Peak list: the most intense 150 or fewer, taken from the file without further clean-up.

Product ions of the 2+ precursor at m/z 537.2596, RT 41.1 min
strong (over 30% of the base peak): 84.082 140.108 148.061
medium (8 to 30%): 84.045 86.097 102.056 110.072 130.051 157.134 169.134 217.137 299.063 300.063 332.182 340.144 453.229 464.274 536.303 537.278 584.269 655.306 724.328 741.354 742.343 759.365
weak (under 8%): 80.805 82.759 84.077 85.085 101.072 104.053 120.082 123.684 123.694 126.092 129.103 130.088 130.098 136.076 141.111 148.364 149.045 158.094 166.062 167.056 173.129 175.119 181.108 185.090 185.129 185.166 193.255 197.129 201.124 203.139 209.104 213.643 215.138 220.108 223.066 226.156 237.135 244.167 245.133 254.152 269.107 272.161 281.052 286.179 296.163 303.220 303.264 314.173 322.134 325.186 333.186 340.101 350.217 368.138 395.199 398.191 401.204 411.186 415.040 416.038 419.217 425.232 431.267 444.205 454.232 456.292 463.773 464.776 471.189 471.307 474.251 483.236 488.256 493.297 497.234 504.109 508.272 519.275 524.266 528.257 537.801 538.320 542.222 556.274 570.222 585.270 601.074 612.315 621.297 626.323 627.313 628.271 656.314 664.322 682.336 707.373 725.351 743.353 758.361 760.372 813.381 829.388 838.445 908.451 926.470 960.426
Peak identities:
148.061 y1
332.182 y2
419.217 y3
621.297 y5
758.361 y6
829.388 y7
960.426 y8
245.133 b2
453.229 b4
584.269 b5
655.306 b6
742.343 b7
926.470 b8
130.051 y1-18
314.173 y2-18
401.204 y3-18
724.328 b7-18
908.451 b8-18
217.137 a2
425.232 a4
556.274 a5
627.313 a6
528.257 precursor-18(2+)
340.144 internal MAH
411.186 internal AHMA
471.189 internal MAHM
84.045 immonium E-18
86.097 immonium L/I
102.056 immonium E
104.053 immonium M
110.072 immonium H
333.186 y2 iso1
454.232 b4 iso1
585.270 b5 iso1
656.314 b6 iso1
743.353 b7 iso1
Peptide call: LMAHMASK[Propionyl]E
Reliability: 0.90
Molecular formula: C45H76N12O14S2
Mass error: +0.1 ppm
Explained intensity: 36%
Bonds covered: 8 of 8
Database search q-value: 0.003
From protein: Glyceraldehyde-3-phosphate dehydrogenase (GAPDH, P04406)
Cleavage: one end was not made by the enzyme
Order not fixed by the main ion series: none

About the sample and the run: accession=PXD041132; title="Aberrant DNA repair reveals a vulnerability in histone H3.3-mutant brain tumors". Sample species: Homo sapiens. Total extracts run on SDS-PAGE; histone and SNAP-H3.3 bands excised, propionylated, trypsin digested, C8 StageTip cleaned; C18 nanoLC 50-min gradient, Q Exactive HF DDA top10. Sample details: strain: U2OS; material: cells (histone gel bands from total extract). Digestion: trypsin. Instrument and fragmentation method: Q Exactive HF, HCD.